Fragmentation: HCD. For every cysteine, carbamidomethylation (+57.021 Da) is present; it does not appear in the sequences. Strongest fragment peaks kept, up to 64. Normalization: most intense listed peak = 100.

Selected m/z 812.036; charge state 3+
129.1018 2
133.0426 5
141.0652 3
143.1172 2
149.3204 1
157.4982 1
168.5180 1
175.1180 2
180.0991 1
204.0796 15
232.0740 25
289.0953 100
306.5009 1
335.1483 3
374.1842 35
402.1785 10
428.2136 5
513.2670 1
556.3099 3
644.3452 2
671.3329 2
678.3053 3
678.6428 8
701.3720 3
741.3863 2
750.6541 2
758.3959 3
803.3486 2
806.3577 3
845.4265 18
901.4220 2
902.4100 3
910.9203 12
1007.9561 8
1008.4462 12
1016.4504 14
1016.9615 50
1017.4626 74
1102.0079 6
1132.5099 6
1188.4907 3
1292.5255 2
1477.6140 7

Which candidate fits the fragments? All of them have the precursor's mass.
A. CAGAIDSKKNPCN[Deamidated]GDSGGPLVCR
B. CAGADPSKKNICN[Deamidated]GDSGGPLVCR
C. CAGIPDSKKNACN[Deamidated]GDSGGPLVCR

C, i.e. CAGIPDSKKNACN[Deamidated]GDSGGPLVCR.

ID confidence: 99%
Ion assignments:
175.12 → y1
335.15 → y2
644.35 → y5
701.37 → y6
758.40 → y7
845.43 → y8
1017.46 → y10
1132.51 → y11
1292.53 → y12
1477.61 → y14
803.35 → y15++
910.92 → y17++
1016.96 → y19++
1102.01 → y21++
232.07 → b2
289.10 → b3
402.18 → b4
902.41 → y17-NH3++
1007.96 → y19-H2O++
1008.45 → y19-NH3++
133.04 → a1
204.08 → a2
374.18 → a4
806.36 → prec-NH3+++
428.21 → int(PDSK)
556.31 → int(PDSKK)